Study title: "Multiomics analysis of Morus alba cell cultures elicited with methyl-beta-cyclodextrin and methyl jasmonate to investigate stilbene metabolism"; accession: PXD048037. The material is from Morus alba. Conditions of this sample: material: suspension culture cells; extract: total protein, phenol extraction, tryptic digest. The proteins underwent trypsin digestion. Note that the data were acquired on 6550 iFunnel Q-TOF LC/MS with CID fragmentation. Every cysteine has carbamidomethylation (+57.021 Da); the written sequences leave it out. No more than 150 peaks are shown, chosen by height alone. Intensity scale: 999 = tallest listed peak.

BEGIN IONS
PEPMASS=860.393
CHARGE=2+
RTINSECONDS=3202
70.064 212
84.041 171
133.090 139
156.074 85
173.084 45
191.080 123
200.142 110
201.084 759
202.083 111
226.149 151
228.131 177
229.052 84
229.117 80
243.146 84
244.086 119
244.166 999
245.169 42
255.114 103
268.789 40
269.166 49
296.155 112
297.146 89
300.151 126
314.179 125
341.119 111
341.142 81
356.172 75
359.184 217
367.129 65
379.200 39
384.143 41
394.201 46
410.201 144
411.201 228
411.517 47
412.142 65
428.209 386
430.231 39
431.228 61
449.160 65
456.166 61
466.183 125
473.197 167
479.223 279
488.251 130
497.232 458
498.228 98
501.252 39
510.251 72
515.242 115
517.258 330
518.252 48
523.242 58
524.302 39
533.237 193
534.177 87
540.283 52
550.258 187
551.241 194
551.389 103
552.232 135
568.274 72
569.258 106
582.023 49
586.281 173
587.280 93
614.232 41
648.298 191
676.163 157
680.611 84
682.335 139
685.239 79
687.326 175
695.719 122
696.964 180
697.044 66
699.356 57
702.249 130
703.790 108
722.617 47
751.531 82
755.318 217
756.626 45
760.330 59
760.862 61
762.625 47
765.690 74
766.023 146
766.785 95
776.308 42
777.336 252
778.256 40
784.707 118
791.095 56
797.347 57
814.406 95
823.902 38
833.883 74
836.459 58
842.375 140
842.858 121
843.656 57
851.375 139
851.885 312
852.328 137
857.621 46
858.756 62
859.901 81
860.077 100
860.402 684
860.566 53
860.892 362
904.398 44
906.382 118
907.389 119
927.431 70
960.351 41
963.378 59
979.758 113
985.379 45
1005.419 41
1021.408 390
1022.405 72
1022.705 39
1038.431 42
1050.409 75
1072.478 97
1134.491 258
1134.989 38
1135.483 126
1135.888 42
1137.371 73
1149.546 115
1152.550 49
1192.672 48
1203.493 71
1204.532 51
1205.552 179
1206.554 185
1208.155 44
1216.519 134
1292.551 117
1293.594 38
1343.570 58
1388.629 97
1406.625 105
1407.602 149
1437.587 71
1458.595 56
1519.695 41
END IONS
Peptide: EALNSALDEEMSADPK
Conf.: very high, 99%
Close rivals: none close
Mods: none
Intensity explained: 44%
Bonds covered: 13 of 15
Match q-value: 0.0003
Protein match: Pyruvate dehydrogenase E1 component subunit beta (L484_017496, W9QLC8)
Residues: 43-58
Precursor neutral mass: 1718.771 Da
Ions assigned: y2 (244.166), b2 (201.084), b5-H2O (497.232), y9 (1021.408), b4 (428.209), y5 (517.258), p-NH3²⁺ (851.885), y10 (1134.491), y7 (777.336), y3 (359.184), immonium P (70.064), y6 (648.298), y11 isotope (1206.554), y11 (1205.552), internal LN (228.131), b6 (586.281), b4-H2O (410.201), p-H2O²⁺ (851.375), b7-NH3 (682.335), internal ALD (300.151), y8 isotope (907.389), y8 (906.382), y12 (1292.551), b5 (515.242), b3-H2O (296.155), internal NS (202.083), b6-NH3 (569.258), y13 (1406.625), b5-NH3 (498.228), b10 (1072.478), b8 (814.406), b6 isotope (587.280), internal LD (229.117), y9 isotope (1022.405), b6-H2O (568.274), b11 (1203.493), y7-NH3 (760.330), b13-H2O (1343.570), b8-NH3 (797.347), b7 (699.356), b14-H2O (1458.595), y2 isotope (245.169), y14 (1519.695), y4 (430.231)